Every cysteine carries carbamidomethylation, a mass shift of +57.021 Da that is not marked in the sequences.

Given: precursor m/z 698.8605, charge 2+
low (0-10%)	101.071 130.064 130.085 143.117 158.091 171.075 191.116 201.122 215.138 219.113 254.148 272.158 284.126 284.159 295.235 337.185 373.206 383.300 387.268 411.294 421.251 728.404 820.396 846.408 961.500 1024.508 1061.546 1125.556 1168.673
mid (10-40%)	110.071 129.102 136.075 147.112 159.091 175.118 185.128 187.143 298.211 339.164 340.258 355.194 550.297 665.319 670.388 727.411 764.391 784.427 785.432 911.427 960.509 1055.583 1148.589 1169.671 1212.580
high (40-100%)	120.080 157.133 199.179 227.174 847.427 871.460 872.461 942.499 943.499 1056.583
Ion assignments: 157.133 [a2] | 847.427 [b8] | 120.080 [imm(F)] | 175.118 [y1] | 185.128 [b2] | 764.391 [y6] | 911.427 [y7] | 1148.589 [y10-CH4SO] | 550.297 [y4] | 960.509 [y8-CH4SO] | 665.319 [y5] | 1212.580 [y10] | 355.194 [b4-H2O] | 1024.508 [y8] | 254.148 [b3-H2O] | 421.251 [y3] | 1125.556 [y9] | 272.158 [b3] | 373.206 [b4] | 158.091 [y1-NH3]
Ranked matches: {"AISTIM[+15.9949]VDEVFR": "very high, 99%"}
Modifications: oxidation on M6; Calculated monoisotopic mass: 1395.7068 Da; Mass error: -0.3 ppm; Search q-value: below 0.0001; Protein: Anion exchange protein (MEDL_56177, A0A8S3UE37); Precursor neutral mass: 1395.706 Da; Order not fixed by the main ion series: A1-I2, V10-F11
Further peaks fit a co-eluting peptide: LIILASGGPGELVR, charge 2, m/z 697.92; its peaks: 227.174 [b2] | 340.258 [b3] | 387.268 [y3] | 670.388 [y6] | 727.411 [y7] | 784.427 [y8] | 871.460 [y9] | 942.499 [y10] | 1055.583 [y11]

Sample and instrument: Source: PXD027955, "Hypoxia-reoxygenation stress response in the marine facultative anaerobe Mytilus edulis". Organism of origin: Mytilus edulis. Experimental condition: material: digestive gland mitochondria; extract: phosphoprotein enrichment; treatment: hypoxia-reoxygenation (10 min anoxia, 15 min reoxygenation). Enzymatic digestion was performed using trypsin. The peptides were measured on Q Exactive.